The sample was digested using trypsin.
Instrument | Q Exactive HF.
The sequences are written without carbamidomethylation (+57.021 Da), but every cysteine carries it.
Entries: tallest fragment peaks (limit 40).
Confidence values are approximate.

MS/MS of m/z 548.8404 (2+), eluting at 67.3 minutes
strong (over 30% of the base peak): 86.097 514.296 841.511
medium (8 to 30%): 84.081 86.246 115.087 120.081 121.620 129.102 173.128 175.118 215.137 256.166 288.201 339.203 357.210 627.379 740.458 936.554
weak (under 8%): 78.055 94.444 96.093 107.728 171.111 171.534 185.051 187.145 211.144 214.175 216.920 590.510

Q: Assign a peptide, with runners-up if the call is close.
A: AAITLLPELR (confidence 99%)

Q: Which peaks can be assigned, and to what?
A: {"imm(L/I)": 86.10, "a2+": 115.09, "y1+": 175.12, "internal-IT-CO": 187.15, "internal-LP": 211.14, "internal-IT": 215.14, "b3+": 256.17, "y2+": 288.20, "b4-H2O+": 339.20, "b4+": 357.21, "y4+": 514.30, "y5+": 627.38, "y6+": 740.46, "y7+": 841.51}

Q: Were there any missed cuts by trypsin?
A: Zero missed sites.